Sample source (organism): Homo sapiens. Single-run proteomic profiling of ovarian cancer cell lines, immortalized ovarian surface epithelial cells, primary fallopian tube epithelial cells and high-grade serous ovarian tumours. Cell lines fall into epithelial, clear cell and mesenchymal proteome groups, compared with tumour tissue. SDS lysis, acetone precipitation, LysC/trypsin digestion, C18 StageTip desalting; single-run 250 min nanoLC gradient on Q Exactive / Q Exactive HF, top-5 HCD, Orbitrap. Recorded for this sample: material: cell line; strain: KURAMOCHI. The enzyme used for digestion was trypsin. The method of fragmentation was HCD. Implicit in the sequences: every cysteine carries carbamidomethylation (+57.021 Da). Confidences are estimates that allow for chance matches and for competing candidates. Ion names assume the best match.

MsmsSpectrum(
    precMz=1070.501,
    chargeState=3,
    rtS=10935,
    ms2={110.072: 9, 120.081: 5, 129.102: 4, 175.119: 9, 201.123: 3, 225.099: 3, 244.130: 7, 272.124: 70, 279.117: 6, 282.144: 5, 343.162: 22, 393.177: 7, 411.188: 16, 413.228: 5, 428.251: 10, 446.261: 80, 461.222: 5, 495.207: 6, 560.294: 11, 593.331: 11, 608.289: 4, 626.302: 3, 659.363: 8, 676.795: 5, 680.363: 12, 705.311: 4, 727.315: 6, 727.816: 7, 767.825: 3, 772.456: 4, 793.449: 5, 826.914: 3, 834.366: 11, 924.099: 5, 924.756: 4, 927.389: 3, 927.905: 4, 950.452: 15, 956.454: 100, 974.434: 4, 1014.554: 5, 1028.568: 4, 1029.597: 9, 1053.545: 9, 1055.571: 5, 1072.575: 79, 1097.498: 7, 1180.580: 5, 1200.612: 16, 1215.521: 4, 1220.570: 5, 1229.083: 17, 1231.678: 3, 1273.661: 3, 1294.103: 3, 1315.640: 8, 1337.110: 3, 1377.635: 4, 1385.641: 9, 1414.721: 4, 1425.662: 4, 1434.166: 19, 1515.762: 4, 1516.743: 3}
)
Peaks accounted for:
y1+ 175.119
y3+ 413.228
y4+ 560.294
y5+ 659.363
y6+ 772.456
y8+ 1014.554
y10+ 1200.612
y11+ 1315.640
y12+ 1414.721
y13+ 1515.762
y14++ 826.914
y21++ 1229.083
y23++ 1337.110
y24++ 1385.641
y25++ 1434.166
b2+ 272.124
b3+ 343.162
y21-NH3++ 1220.570
y25-NH3++ 1425.662
a2+ 244.130
internal PPS 282.144
internal PPSE 411.188
immonium H 110.072
immonium F 120.081
What it could be:
1) [+43.0058]-DLAPPSEPSESFQEHTVDGENQIVFTHR 0.99
Elemental formula: C138H205N39O50
Calculated mass: 3208.4697 Da
Share of listed intensity explained: 36%
Backbone bonds with an ion: 16 of 27
Protein: Tenascin (TNC, P24821)
Protein positions: 76-103
Species: Homo sapiens